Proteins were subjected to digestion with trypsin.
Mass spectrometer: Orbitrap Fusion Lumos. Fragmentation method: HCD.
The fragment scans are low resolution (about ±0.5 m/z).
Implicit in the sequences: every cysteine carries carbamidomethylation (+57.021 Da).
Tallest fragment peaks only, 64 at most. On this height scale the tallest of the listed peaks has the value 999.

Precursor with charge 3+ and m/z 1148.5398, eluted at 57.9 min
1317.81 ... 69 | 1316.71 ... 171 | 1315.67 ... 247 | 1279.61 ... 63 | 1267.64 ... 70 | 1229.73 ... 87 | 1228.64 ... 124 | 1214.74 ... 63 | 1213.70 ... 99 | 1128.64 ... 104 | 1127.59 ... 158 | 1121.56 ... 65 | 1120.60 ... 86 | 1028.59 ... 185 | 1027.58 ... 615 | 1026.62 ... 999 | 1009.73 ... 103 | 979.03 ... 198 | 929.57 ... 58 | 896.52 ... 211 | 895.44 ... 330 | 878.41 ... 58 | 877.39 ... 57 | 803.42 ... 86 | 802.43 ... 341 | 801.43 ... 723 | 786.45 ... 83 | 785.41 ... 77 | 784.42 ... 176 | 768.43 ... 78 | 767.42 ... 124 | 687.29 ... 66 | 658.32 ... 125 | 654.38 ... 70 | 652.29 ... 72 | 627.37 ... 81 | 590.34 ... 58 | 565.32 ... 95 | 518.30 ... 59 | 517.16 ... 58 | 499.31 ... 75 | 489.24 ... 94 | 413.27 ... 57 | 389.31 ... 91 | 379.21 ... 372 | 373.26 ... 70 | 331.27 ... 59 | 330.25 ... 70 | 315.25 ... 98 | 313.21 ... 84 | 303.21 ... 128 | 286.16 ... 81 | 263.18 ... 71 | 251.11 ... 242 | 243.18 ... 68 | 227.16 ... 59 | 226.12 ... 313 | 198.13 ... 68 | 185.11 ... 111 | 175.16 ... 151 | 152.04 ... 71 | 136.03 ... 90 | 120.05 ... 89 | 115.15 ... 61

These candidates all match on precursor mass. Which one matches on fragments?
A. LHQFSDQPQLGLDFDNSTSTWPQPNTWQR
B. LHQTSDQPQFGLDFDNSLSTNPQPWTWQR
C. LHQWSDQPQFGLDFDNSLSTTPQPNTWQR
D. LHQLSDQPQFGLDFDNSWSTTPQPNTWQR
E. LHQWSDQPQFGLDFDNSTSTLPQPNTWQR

LHQWSDQPQFGLDFDNSLSTTPQPNTWQR (C).

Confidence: almost certain
What each peak is: 120.05 [F immonium]; 152.04 [y(2)++]; 175.16 [y(1)+]; 251.11 [b(2)+]; 286.16 [y(2)-NH3+]; 303.21 [y(2)+]; 379.21 [b(3)+]; 489.24 [y(3)+]; 565.32 [b(4)+]; 590.34 [y(4)+]; 652.29 [b(5)+]; 658.32 [y(11)++]; 687.29 [y(5)-NH3+]; 767.42 [b(6)+]; 768.43 [b(6)+ 13C]; 784.42 [y(6)-NH3+]; 785.41 [y(6)-NH3+ 13C]; 801.43 [y(6)+]; 802.43 [y(6)+ 13C]; 877.39 [b(7)-H2O+]; 878.41 [b(7)-NH3+]; 895.44 [b(7)+]; 896.52 [b(7)+ 13C]; 929.57 [y(7)+]; 1026.62 [y(8)+]; 1027.58 [y(8)+ 13C]; 1120.60 [b(9)+]; 1121.56 [b(9)+ 13C]; 1127.59 [y(9)+]; 1128.64 [y(9)+ 13C]; 1228.64 [y(10)+]; 1229.73 [y(10)+ 13C]; 1267.64 [b(10)+]; 1315.67 [y(11)+]; 1316.71 [y(11)+ 13C]